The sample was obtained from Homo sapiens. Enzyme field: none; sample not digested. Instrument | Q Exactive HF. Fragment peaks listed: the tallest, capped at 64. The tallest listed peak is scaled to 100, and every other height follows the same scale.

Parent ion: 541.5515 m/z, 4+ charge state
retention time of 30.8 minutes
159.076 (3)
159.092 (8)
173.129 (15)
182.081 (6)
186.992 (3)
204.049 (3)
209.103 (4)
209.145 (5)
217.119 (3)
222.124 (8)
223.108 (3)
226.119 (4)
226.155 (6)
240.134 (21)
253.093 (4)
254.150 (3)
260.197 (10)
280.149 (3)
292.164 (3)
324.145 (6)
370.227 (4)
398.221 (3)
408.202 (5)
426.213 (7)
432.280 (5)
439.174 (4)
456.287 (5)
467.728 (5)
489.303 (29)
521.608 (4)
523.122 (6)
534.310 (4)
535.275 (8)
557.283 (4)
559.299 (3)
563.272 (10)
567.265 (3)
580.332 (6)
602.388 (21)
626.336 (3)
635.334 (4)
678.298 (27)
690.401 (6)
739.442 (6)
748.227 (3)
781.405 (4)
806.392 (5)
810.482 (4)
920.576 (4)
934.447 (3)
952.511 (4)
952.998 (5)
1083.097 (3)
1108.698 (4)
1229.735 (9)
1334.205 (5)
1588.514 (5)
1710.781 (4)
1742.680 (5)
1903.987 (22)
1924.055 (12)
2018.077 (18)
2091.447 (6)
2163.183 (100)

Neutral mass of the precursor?
M = (m/z − 1.00728) × 4 = 2162.177 Da.

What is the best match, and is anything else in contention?
(-17.03)-QKWHDKQYKKAHLGTALK
Assignment confidence: 99%

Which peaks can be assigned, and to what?
* 159.08 = internal GT
* 159.09 = immonium W
* 209.10 = internal AH
* 222.12 = b2-H2O
* 223.11 = b2-NH3
* 240.13 = b2
* 253.09 = internal HD
* 260.20 = y2
* 292.16 = internal YK
* 324.15 = internal WH
* 370.23 = y7++
* 398.22 = a3
* 408.20 = b3-H2O
* 426.21 = b3
* 432.28 = y4
* 439.17 = internal WHD
* 467.73 = b7++
* 489.30 = y5
* 534.31 = y14+++
* 535.28 = a4
* 563.27 = b4
* 567.27 = internal KWHD
* 602.39 = y6
* 635.33 = b16+++
* 678.30 = b5
* 739.44 = y7
* 781.41 = b12++
* 806.39 = b6
* 810.48 = y8
* 920.58 = y9-H2O
* 934.45 = b7
* 1229.74 = y11
* 1903.99 = b16
* 1924.06 = y16
* 2163.18 = parent

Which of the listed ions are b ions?
b2, b3, b4, b5, b6, b7, b12 and b16.

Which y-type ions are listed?
y2, y4, y5, y6, y7, y8, y11, y14 and y16.

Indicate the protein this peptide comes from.
Small ribosomal subunit protein uS12 (RPS23, P62266), residues 20 to 37.

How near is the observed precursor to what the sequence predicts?
Against the calculated m/z of 541.5510, the error is +0.9 ppm.